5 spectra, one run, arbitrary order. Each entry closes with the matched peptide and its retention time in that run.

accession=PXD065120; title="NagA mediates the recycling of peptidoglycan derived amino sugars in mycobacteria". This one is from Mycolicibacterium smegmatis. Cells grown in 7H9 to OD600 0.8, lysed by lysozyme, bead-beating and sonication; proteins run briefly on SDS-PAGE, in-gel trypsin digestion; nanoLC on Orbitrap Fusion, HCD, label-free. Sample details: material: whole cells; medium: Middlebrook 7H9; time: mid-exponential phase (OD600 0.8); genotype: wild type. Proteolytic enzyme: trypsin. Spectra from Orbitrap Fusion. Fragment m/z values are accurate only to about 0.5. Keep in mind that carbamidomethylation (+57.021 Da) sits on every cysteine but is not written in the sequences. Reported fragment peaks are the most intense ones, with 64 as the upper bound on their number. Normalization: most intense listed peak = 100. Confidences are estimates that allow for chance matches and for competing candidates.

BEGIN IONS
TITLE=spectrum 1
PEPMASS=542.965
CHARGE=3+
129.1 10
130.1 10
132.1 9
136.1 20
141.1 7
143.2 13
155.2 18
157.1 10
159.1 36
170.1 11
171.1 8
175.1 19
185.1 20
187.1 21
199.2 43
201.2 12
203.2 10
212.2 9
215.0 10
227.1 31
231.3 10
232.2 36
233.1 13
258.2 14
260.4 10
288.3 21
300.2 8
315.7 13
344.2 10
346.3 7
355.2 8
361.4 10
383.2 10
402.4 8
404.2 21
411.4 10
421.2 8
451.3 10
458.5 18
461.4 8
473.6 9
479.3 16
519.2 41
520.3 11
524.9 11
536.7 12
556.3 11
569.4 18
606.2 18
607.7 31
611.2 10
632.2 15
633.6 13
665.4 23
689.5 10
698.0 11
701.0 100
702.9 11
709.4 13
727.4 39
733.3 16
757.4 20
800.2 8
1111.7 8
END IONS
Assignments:
175.1 → y1
288.3 → y2
315.7 → y5++
479.3 → y8++
536.7 → y9++
607.7 → y11++
665.4 → y12++
701.0 → y13++
757.4 → y14++
227.1 → b2
606.2 → b12++
157.1 → y1-H2O
199.2 → a2
Assignment: LLADAADLVDRGELR
Confidence: 0.99
Other candidates: none
Retention time: 66.1 min

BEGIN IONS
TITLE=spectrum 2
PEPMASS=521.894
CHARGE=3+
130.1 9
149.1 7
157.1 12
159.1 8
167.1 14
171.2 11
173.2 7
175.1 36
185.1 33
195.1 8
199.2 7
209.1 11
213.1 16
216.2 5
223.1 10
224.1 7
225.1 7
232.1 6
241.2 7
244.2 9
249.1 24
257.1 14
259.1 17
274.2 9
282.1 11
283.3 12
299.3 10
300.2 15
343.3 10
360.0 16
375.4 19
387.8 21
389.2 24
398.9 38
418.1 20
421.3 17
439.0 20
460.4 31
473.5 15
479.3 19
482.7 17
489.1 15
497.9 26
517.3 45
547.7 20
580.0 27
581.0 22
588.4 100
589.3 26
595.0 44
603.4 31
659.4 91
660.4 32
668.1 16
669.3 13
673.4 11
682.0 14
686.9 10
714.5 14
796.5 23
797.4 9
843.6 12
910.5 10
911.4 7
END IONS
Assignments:
175.1 → y1
274.2 → y2
460.4 → y3
517.3 → y4
588.4 → y5
659.4 → y6
796.5 → y7
398.9 → y7++
910.5 → y8
580.0 → y10++
259.1 → b2-H2O
249.1 → a2
159.1 → W immonium
589.3 → y5 13C
660.4 → y6 13C
797.4 → y7 13C
911.4 → y8 13C
Assignment: M[Oxidation]EEM[Oxidation]TNHAAGWVR
Confidence: 0.99
Other candidates: none
Retention time: 25.3 min

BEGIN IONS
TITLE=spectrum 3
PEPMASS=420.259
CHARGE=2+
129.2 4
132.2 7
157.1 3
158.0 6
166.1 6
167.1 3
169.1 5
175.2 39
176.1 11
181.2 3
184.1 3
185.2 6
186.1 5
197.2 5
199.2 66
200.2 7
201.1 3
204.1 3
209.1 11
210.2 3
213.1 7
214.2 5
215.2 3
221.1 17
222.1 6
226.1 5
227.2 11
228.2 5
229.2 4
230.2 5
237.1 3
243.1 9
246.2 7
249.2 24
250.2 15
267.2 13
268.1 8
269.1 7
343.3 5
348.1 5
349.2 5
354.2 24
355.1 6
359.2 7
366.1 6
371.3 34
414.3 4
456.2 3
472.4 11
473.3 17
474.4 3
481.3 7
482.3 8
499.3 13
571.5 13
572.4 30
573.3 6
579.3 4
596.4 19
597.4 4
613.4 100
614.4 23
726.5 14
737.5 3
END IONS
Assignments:
175.2 → y1
371.3 → y3
499.3 → y4
613.4 → y5
726.5 → y6
227.2 → b2
354.2 → y3-NH3
481.3 → y4-H2O
482.3 → y4-NH3
596.4 → y5-NH3
199.2 → a2
355.1 → y3-NH3 13C
597.4 → y5-NH3 13C
614.4 → y5 13C
Assignment: LINQPVR
Confidence: 0.98
Other candidates: none
Retention time: 25.0 min

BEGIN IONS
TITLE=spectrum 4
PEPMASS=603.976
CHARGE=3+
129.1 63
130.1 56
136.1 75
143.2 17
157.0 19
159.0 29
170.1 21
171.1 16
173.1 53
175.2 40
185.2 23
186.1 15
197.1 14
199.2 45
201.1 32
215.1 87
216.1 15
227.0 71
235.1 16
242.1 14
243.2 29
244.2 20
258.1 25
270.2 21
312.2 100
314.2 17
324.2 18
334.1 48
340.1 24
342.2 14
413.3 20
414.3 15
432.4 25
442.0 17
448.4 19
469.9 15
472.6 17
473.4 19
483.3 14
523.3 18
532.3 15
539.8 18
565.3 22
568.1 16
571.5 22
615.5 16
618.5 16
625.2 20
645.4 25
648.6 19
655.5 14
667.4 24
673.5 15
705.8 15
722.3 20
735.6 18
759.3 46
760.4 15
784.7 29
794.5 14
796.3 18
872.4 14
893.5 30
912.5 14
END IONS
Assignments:
175.2 → y1
473.4 → y4
667.4 → y6
472.6 → y8++
565.3 → y10++
784.7 → y14++
243.2 → b2
340.1 → b3
215.1 → a2
312.2 → a3
796.3 → y7 or b7
Assignment: EIPELVDAFEGHAQVR
Confidence: 0.99
Other candidates: none
Retention time: 77.2 min

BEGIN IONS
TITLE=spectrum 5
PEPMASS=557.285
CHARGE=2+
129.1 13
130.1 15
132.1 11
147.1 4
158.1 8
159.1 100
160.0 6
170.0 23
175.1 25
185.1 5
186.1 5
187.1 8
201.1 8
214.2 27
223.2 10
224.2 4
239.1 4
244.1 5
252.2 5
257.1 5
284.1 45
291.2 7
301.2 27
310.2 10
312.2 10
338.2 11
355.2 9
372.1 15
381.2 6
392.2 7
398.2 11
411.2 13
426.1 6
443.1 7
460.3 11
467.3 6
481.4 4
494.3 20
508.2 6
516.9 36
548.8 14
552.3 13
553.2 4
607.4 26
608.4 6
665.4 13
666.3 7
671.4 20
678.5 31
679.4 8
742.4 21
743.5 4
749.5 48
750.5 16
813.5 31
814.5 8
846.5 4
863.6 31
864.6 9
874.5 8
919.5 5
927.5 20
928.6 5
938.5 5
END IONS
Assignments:
175.1 → y1
312.2 → y2
411.2 → y3
671.4 → y5
742.4 → y6
813.5 → y7
927.5 → y8
301.2 → b2
372.1 → b3
443.1 → b4
158.1 → y1-NH3
284.1 → b2-NH3
355.2 → b3-NH3
426.1 → b4-NH3
743.5 → y6 13C
814.5 → y7 13C
928.6 → y8 13C
Assignment: WNAAIM[Oxidation]VHR
Confidence: 0.99
Other candidates: none
Retention time: 31.7 min